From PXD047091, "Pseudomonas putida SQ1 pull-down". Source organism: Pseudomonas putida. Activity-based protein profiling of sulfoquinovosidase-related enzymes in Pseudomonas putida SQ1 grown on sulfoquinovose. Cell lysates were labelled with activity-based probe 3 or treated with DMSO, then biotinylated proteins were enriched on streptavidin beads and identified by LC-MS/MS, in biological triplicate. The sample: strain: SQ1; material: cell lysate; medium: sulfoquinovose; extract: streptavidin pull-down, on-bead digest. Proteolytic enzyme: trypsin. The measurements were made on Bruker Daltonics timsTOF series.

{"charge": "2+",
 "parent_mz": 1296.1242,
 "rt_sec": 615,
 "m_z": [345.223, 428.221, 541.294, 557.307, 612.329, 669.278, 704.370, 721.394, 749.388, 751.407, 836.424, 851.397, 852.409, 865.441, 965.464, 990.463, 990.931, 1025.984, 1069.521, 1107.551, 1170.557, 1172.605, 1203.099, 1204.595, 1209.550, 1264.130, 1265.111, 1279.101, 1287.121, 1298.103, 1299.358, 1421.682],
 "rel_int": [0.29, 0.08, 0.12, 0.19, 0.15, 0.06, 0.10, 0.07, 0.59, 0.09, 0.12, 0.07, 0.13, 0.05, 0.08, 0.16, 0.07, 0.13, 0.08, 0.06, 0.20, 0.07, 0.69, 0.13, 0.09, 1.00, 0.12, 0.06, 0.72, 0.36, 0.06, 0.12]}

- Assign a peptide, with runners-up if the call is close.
  ADIGALAHSEEDVLTFAM(ox)FPDIGR [99%]

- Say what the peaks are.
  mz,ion
345.223,y3
428.221,b5
541.294,b6
557.307,y5
612.329,b7
704.370,y6
721.394,a8
749.388,b8
836.424,b9
851.397,y7
965.464,b10
990.463,y17^2
1025.984,y18^2
1069.521,y9
1170.557,y10
1203.099,y22^2
1209.550,b12
1264.130,prec-CH4SO^2
1287.121,prec-H2O^2
1421.682,b14

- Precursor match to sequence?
  The expected m/z is 1296.1260, making the error -1.4 ppm.

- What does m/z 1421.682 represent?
  The signal at m/z 1421.682 corresponds to b14, namely the first 14 residues (ADIGALAHSEEDVL), charge 1+.

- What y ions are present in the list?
  y3, y5, y6, y7, y9, y10, y17, y18 and y22.